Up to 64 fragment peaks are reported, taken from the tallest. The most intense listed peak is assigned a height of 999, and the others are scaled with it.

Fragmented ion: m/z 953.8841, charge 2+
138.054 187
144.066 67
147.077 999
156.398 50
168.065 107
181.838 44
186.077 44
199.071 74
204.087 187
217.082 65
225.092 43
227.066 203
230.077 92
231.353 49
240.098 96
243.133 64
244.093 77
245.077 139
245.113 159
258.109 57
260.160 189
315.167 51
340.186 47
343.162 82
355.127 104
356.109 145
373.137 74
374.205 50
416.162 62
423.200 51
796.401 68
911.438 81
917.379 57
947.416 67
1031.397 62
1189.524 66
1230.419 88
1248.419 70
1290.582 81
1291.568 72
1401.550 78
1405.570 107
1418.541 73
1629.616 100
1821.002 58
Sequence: EDEQDTDYDHVADGGLQ (98%)
Mods: none
Theoretical neutral mass: 1905.7501 Da
Mass error: +1.9 ppm
Cleavages seen: 11 of 16
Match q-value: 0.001
Order taken from the database: E1-D2, E3-Q4, D7-Y8, V11-A12
Peak annotations:
138.054 187 ?
144.066 67 ?
147.077 999 y(1)+
156.398 50 ?
168.065 107 ?
181.838 44 ?
186.077 44 ?
199.071 74 ?
204.087 187 ?
217.082 65 a(2)+
225.092 43 ?
227.066 203 b(2)-H2O+
230.077 92 internal DGG
231.353 49 ?
240.098 96 internal EQ-H2O
243.133 64 y(2)-NH3+
244.093 77 internal QD
245.077 139 b(2)+
245.113 159 ?
258.109 57 internal EQ
260.160 189 y(2)+
315.167 51 ?
340.186 47 ?
343.162 82 internal VADG
355.127 104 internal DEQ-H2O
356.109 145 b(3)-H2O+
373.137 74 internal DEQ
374.205 50 y(4)+
416.162 62 ?
423.200 51 internal DHVA
796.401 68 y(8)+
911.438 81 y(9)+
917.379 57 ?
947.416 67 ?
1031.397 62 ?
1189.524 66 y(11)+
1230.419 88 b(10)-H2O+
1248.419 70 b(10)+
1290.582 81 y(12)+
1291.568 72 ?
1401.550 78 ?
1405.570 107 y(13)+
1418.541 73 b(12)+
1629.616 100 b(15)-H2O+
1821.002 58 ?

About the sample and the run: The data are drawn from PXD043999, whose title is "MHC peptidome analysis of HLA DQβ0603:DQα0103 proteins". organism=Homo sapiens. Recorded for this sample: material: EBV-transformed B cell line, HLA-DQ peptidome. Sample preparation did not include digestion with a protease. Measured on Q Exactive (HCD).